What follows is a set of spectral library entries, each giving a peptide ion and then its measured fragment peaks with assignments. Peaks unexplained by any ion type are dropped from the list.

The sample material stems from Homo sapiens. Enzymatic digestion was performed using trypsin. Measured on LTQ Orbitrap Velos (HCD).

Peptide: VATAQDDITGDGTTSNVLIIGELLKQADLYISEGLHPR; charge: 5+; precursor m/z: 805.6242
101.071 18 imm(Q)
102.055 16 imm(E)
110.071 13 imm(H)
136.075 65 imm(Y)
143.117 47 a2
145.096 14 int AT-CO
159.076 14 int TG
171.112 54 b2
173.055 11 int GD
173.091 17 int AT
175.118 11 y1
199.180 17 int LI-CO
200.102 11 int AQ
201.122 14 int IS
202.081 18 int SN
227.174 12 int LI
244.092 14 int QD
254.149 15 b3-H2O
272.158 14 b3
272.172 53 y2
274.102 31 int TGD
300.154 23 int IGE
301.149 25 int TAQ
325.185 25 b4-H2O
327.201 13 int NVL
343.196 10 b4
359.117 12 int QDD
402.196 12 int TSNV
409.228 28 y3
413.237 14 int IIGE
454.749 10 y8++
471.254 17 b5
579.333 40 y5
683.295 14 b7-H2O
701.304 38 b7
708.373 25 y6
795.406 100 y7
814.386 22 b8
908.486 46 y8
1020.041 25 y18++
1071.553 36 y9
1076.591 24 y19++
1077.089 39 y19++ M+1
1133.122 13 y20++
1133.632 28 y20++ M+1
1184.637 15 y10
1189.673 21 y21++
1299.667 14 y11
1370.701 16 y12
1498.761 16 y13
Estimated confidence: 99%